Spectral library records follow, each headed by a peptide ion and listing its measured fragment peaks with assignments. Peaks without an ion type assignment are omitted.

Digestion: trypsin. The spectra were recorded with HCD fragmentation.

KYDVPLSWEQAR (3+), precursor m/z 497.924
136.076 44 imm(Y)
158.092 19 y1-NH3
159.092 60 imm(W)
169.133 20 internal VP-CO
175.119 58 y1
183.149 23 internal PL-CO
197.129 16 internal VP
211.144 15 internal PL
246.124 35 internal SW-CO
274.118 19 internal SW
298.176 17 internal PLS
374.214 52 y3
478.266 19 a4
503.257 100 y4
506.260 86 b4
603.313 22 b5
689.336 62 y5
716.394 16 b6
776.369 92 y6
Conf.: confident, 99%

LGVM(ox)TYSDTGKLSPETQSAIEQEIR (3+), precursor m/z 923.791
171.113 11 b2
175.119 16 y1
270.181 31 b3
288.204 19 y2
417.217 31 b4
500.253 11 b5-H2O
545.304 32 y4
663.317 30 b6-H2O
674.346 48 y5
691.849 14 y12-H2O^2
700.853 36 y12^2
787.430 52 y6
858.470 56 y7
893.469 12 y16^2
943.997 17 y17^2
945.496 82 y8
1045.023 41 y19^2
1117.557 11 y20-H2O^2
1126.550 44 y20^2
1174.604 40 y10
1177.074 18 b22^2
1400.703 100 y12
1487.734 61 y13
Conf.: confident, 99%

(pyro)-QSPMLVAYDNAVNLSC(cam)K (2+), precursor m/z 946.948
129.103 9 y1-H2O
136.076 8 imm(Y)
278.113 15 b3-H2O
296.124 47 b3
307.143 14 y2
394.176 28 y3
427.165 100 b4
507.260 12 y4
512.253 18 a5
540.249 60 b5
621.303 30 y5
639.315 23 b6
720.370 11 y6
905.455 15 y8
1020.478 26 y9
1183.543 24 y10
1237.556 9 y11-NH3
1254.578 65 y11
1353.645 23 y12
Conf.: confident, 99%

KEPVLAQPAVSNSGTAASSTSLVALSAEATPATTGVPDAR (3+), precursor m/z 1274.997
246.156 58 y2
441.210 3 y4-NH3
454.266 3 b4
458.236 53 y4
509.311 3 internal PVLAQ
567.352 5 b5
614.328 10 y6
638.387 11 b6
715.375 8 y7
749.417 3 b7-NH3
766.444 28 b7
816.426 4 y8
983.502 8 b21-H2O^2
984.512 100 y10
992.503 3 b21^2
1033.611 14 b10
1040.536 3 b22-NH3^2
1049.046 3 b22^2
1085.558 34 y11
1134.098 3 b24^2
1134.595 7 b24^2 isotope
1138.581 3 y12-H2O
1156.602 23 y12
1267.625 3 y13-H2O
1285.644 27 y13
1356.678 23 y14
1443.709 24 y15
1556.790 9 y16
1627.823 10 y17
1628.833 12 y35^2
Conf.: confident, 99%

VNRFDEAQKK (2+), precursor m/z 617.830
101.071 4 imm(Q)
102.056 3 imm(E)
129.103 100 y1-H2O
130.086 17 y1-NH3
147.113 27 y1
257.197 4 y2-H2O
275.209 28 y2
370.221 9 b3
385.256 3 y3-H2O
386.241 4 y3-NH3
416.701 4 b7^2
474.306 10 y4
603.345 5 y5
608.822 5 p-H2O^2
609.317 14 p-NH3^2
632.317 46 b5
733.367 3 a6
761.359 37 b6
804.404 3 a7
832.396 43 b7
932.458 26 a8
960.454 87 b8
1088.552 34 b9
Conf.: confident, 99%